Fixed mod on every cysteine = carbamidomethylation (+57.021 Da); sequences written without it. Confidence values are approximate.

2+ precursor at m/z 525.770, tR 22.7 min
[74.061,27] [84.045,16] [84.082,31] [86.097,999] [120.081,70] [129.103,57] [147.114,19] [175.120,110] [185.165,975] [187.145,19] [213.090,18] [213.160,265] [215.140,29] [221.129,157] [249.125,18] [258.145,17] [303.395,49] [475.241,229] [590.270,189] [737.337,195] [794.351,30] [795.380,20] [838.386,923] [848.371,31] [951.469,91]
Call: VITFDNWR
Confidence: very high
Alternatives: nothing close
Modified residues: none | Molecular formula: C49H71N13O13 | Calculated monoisotopic mass: 1049.5294 Da | Share of listed intensity explained: 94% | Cleavages seen: 6 of 7 | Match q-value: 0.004 | Protein: Gamma-butyrobetaine dioxygenase (BBOX1, O75936) | Position in protein: 337-344 | Organism: Homo sapiens | Observed mass: 1049.525 Da | Specificity: one end was not made by the enzyme
Marked peaks:
74.06  imm T
86.10  imm L/I
120.08  imm F
175.12  y1
185.17  a2
187.15  internal-IT-CO
213.16  b2
215.14  internal-IT
221.13  internal-TF-CO
249.13  internal-TF
475.24  y3
590.27  y4
737.34  y5
838.39  y6
951.47  y7

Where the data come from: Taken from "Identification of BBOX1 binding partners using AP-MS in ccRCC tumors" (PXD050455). Organism: Homo sapiens. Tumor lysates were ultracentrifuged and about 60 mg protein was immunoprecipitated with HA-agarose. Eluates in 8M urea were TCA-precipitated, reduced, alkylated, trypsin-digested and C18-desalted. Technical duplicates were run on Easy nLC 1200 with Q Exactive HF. Conditions of this sample: material: cell-derived xenograft tumor; extract: HA-agarose immunoprecipitate, tryptic digest. Proteolysis: trypsin. Acquired on Q Exactive HF with HCD.